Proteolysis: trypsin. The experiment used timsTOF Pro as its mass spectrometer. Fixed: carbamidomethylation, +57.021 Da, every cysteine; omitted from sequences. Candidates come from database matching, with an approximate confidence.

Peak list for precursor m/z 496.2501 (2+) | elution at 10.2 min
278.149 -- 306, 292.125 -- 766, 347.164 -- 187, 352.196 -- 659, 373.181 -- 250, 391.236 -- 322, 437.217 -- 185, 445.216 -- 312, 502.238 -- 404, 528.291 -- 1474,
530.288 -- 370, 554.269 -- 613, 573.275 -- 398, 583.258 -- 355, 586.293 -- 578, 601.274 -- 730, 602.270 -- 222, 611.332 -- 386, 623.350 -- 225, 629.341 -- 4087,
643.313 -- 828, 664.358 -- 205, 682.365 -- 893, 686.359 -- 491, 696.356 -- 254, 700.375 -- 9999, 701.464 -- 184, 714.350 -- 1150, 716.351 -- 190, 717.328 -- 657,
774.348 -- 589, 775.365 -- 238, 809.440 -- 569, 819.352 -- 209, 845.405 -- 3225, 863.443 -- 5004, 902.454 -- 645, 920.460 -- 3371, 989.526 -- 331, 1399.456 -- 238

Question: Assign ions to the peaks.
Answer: 278.149 y2 +MK; 391.236 y3 +L; 528.291 y4 +H; 629.341 y5 +T; 700.375 y6 +A; 863.443 y7 +Y; 920.460 y8 +G; 292.125 b3 +AGY; 601.274 b6 +ATH; 714.350 b7 +L; 845.405 b8 +M; 611.332 y5-H2O; 682.365 y6-H2O; 902.454 y8-H2O; 583.258 b6-H2O; 696.356 b7-H2O; 573.275 a6; 686.359 a7; 352.196 internal-THL

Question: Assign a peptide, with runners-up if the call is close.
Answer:
- AGYATHLMK (almost certain)

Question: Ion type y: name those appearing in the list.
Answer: y2, y3, y4, y5, y6, y7 and y8.

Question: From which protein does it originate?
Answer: 40S ribosomal protein S17 (PDIGIT_LOCUS10593, A0A9W4UMB0), residues 51 to 59.

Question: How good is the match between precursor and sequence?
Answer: m/z (calc) = 496.2551; error = -10.1 ppm.